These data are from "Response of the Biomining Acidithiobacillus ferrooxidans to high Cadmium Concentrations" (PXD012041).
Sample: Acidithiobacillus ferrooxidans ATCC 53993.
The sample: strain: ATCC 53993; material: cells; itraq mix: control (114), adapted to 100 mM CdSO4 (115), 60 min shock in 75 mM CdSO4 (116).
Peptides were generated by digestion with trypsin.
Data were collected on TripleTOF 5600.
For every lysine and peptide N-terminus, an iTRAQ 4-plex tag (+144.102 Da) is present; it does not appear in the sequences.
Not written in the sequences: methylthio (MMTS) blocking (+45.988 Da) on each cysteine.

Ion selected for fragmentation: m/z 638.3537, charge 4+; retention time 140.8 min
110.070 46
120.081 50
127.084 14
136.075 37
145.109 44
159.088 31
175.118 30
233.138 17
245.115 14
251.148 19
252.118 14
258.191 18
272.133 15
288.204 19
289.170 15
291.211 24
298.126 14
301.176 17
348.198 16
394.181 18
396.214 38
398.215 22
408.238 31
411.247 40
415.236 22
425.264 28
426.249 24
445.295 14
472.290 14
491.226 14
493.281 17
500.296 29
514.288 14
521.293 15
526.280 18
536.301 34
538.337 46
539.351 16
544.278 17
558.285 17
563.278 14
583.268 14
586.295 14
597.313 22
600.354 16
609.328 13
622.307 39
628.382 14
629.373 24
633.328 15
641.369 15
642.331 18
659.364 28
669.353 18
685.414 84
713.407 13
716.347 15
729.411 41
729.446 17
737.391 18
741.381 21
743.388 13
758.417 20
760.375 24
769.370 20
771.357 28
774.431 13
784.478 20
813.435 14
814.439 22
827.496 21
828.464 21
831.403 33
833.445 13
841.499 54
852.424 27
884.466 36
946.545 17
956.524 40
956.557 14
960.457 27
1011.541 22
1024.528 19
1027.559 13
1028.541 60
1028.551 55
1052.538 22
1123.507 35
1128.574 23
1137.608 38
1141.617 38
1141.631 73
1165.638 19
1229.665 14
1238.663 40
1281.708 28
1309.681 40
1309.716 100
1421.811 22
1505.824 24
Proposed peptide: LLEEQRDLPAITADGVFIHLR - near certain
Mods: only the fixed ones
Chemical formula: C112[13C]3H188N31[15N]O33
Monoisotopic mass: 2549.4088 Da
Organism: Acidithiobacillus ferrooxidans
Residues whose order the peaks leave open: L2-E4, Q5-D7, I11-T12
Peaks accounted for: y1+ +R (175.12), y2+ +L (288.20), y3+ +H (425.26), y4+ +I (538.34), y5+ +F (685.41), y6+ +V (784.48), y7+ +G (841.50), y8+ +D (956.52), y9+ +A (1027.56), y9++ (514.29), y17+++ (641.37), b1+ +L (258.19), b4+ +LEE (629.37), b7+ +QRD (1028.55), b8+ +L (1141.63), b9+ +P (1238.66), b10+ +A (1309.72), y3-NH3+ (408.24), b7-NH3+ (1011.54), b12-H2O+ (1505.82), FIH internal (398.22), immonium H (110.07), immonium F (120.08), cleaved tag (145.11)